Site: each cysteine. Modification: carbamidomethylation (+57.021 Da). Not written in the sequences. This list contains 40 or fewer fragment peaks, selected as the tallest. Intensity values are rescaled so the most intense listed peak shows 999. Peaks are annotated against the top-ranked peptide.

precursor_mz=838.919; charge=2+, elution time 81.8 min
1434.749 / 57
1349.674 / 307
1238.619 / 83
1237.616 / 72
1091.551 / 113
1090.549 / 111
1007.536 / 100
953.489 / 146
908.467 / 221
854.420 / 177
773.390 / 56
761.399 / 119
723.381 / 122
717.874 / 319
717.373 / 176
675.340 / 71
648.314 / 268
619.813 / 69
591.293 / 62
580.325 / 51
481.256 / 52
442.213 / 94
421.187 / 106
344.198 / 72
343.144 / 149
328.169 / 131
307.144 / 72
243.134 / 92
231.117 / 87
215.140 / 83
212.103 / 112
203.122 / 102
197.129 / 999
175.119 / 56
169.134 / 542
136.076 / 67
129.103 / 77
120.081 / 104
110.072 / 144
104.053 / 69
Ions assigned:
307.144,y2 +CK
421.187,y3 +N
591.293,y5 +GI
648.314,y6 +G
761.399,y7 +I
908.467,y8 +F
1007.536,y9 +V
1349.674,y12 +PNM
675.340,y12(2+)
197.129,b2 +PV
328.169,b3 +M
129.103,y1-H2O
169.134,a2
203.122,int VM-CO
212.103,int PN
231.117,int VM
343.144,int MPN
442.213,int VMPN
104.053,imm. M
120.081,imm. F
First choice: PVMPNMVFIGGINCK
Estimated probability: 99%
Mods: only the fixed ones
Chemical formula: C74H121N19O19S3
Monoisotopic mass: 1675.8248 Da
Share of listed intensity explained: 64%
Taxon: Homo sapiens
Precursor neutral mass: 1675.823 Da
Likely interfering peptide: IEPVFHVMGFSVTGR, 2+, precursor 838.44. Ions: y1 175.119, b2 243.134, b6 723.381, y8 854.420, b8 953.489, y10 1090.549, y11 1237.616

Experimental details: Organism: Homo sapiens. Sample details: material: bladder tissue; method: LC-MS/MS, Q Exactive HF. Proteolysis was carried out with trypsin. The fragmentation method was HCD.